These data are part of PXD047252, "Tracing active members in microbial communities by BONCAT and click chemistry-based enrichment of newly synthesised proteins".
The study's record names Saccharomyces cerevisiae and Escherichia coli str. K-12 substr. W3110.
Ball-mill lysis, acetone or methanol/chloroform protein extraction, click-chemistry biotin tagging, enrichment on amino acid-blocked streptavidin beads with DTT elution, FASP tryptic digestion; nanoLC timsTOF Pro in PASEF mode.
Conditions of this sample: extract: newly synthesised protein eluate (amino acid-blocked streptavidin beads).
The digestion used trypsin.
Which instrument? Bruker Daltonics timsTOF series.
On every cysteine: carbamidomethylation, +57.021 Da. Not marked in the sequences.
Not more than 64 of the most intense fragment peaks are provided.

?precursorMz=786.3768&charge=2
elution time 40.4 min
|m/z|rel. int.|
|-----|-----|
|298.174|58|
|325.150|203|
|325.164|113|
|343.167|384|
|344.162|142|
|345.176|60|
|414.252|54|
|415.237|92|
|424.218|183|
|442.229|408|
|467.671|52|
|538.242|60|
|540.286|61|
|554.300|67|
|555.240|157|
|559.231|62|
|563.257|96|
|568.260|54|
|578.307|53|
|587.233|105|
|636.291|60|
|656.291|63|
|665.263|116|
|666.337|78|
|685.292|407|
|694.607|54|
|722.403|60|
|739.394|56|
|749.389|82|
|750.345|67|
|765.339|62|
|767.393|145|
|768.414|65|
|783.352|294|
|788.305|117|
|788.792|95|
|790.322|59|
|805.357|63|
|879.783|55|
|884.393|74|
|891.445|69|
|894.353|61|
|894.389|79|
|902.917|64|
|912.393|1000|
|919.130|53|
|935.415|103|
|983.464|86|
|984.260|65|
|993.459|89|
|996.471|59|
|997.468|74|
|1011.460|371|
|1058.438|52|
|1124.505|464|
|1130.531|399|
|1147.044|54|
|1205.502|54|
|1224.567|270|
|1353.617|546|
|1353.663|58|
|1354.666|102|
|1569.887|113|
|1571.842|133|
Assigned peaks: 1353.617 b13, 442.229 b4, 1130.531 y11, 343.167 b3, 1224.567 b12, 325.150 b3-H2O, 424.218 b4-H2O, 555.240 internal PDIGGD, 767.393 b7, 749.389 b7-H2O, 805.357 y8, 636.291 b6-H2O, 996.471 b10, 739.394 a7
Sequence: EVNVPDIGGDEVEVT (85%)
Calculated mass: 1570.7362 Da
Explained intensity: 34%
Cleavages seen: 6 of 14
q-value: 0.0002
Stretches of unproven order: E1-N3, P5-I7, G8-D10, E11-V12, V14-T15